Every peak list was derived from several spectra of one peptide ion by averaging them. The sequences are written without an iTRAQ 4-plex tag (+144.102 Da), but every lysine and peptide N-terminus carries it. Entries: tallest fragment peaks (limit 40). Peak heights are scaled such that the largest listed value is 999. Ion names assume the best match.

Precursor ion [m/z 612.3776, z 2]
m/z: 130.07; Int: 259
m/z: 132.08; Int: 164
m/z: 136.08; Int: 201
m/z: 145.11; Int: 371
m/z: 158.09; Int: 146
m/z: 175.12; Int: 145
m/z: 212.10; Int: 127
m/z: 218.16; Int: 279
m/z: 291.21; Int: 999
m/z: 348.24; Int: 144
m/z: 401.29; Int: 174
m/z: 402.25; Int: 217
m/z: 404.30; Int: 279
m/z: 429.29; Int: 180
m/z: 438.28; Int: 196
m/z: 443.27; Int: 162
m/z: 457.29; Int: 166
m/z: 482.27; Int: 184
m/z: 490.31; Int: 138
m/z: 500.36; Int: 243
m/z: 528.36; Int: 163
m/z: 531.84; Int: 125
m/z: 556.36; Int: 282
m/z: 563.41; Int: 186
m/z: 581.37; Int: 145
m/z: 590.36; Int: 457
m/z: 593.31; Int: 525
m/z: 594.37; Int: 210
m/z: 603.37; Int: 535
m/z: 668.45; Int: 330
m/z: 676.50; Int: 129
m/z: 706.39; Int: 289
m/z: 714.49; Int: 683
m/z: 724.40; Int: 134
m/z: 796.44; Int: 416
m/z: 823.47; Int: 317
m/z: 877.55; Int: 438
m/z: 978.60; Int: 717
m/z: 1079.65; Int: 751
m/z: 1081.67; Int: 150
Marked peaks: 175.12 [y1+ +R], 401.29 [y3+ +LL], 500.36 [y4+ +V], 714.49 [y6+ +TL], 877.55 [y7+ +Y], 978.60 [y8+ +T], 724.40 [b5+], 823.47 [b6+ +V], 158.09 [y1-NH3+], 593.31 [b4-H2O+], 706.39 [b5-H2O+], 218.16 [a1+], 482.27 [a3+], 603.37 [parent-H2O++], 136.08 [Imm-Y], 145.11 [tag ion]
Possible sequences: {"TTYTLVLLR": 0.99}
Mods: only the fixed ones
Molecular formula: C54[13C]3H98N13[15N]O15
Calculated mass: 1222.7407 Da
Intensity explained: 46%

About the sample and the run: Species: Plasmodium falciparum. Fragmentation used: HCD.